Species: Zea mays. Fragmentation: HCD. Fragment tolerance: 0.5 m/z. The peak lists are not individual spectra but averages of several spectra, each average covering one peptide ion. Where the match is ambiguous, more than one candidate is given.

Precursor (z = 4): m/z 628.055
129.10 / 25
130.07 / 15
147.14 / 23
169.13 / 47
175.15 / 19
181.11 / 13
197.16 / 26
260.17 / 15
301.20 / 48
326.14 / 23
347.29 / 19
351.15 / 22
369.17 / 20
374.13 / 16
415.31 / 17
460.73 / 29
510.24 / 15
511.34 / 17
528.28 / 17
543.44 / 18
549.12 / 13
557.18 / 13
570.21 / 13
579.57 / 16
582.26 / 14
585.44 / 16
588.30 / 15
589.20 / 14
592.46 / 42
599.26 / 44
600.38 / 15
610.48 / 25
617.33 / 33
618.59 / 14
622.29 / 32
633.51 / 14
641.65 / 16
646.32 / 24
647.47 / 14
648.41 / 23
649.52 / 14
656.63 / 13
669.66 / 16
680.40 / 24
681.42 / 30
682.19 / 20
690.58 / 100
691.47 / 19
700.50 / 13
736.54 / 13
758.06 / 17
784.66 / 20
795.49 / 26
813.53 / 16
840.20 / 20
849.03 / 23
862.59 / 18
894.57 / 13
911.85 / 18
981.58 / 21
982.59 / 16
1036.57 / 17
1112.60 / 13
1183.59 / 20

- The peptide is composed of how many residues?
  25 residues long.

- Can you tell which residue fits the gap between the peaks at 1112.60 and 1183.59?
  The two peaks differ by 70.99; this matches alanine (A), residue mass 71.04.

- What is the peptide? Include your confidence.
  - SGTGQDAPVESTPVAMSVDHNKPGK - 99%

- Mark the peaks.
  {"y13++": 690.58, "y3": 301.20, "b7-H2O or y17+++": 599.26, "y11++": 592.46, "b7": 617.33, "y13-H2O++": 681.42, "y7": 795.49, "y1-H2O": 129.10, "y6": 680.40, "y1": 147.14, "y16++ or b18-H2O++": 849.03, "y9": 981.58, "y15++": 784.66, "y11": 1183.59, "y5": 543.44, "b6-H2O": 528.28, "b9": 813.53, "y10": 1112.60, "y8": 894.57}